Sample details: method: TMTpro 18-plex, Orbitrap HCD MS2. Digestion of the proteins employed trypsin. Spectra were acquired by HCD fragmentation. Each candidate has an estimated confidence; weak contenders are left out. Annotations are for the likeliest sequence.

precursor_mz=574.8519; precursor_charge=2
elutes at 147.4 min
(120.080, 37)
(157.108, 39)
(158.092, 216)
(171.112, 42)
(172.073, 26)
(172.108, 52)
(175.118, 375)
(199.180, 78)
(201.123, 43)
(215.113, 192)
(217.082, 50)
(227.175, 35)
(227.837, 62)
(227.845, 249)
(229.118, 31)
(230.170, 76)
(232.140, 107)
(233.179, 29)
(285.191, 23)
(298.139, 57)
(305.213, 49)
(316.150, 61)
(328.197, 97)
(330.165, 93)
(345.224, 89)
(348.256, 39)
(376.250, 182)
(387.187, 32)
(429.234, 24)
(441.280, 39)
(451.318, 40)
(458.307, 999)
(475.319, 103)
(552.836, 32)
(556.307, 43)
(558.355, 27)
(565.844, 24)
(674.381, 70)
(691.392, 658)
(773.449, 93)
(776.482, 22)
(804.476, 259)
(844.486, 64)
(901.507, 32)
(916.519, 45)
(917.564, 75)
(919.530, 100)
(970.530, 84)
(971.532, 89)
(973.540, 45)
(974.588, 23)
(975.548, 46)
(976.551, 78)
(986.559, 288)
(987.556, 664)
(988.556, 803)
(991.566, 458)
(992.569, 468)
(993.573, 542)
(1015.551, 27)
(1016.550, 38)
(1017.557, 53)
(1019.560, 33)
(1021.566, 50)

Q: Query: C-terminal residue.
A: Arginine, written R.

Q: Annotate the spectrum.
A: {"175.118": "y1 +R", "232.140": "y2 +G", "345.224": "y3 +L", "458.307": "y4 +L", "674.381": "y6 +TD", "773.449": "y7 +V", "376.250": "b1 +[TMTpro]-A", "475.319": "b2 +V", "691.392": "b4 +TD", "804.476": "b5 +L", "917.564": "b6 +L", "974.588": "b7 +G", "157.108": "y1-H2O", "158.092": "y1-NH3", "215.113": "y2-NH3", "328.197": "y3-NH3", "441.280": "y4-NH3", "556.307": "y5-NH3", "558.355": "b3-H2O", "348.256": "a1", "776.482": "a5", "565.844": "precursor-H2O 2+", "171.112": "internal LG", "199.180": "internal LL-CO", "201.123": "internal VT", "217.082": "internal TD", "227.175": "internal LL", "229.118": "internal DL", "298.139": "internal VTD-H2O", "316.150": "internal VTD", "330.165": "internal TDL", "429.234": "internal VTDL", "305.213": "tag ion"}

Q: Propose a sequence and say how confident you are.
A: [TMTpro]-AVTDLLGR [firm]

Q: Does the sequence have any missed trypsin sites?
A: The peptide contains none.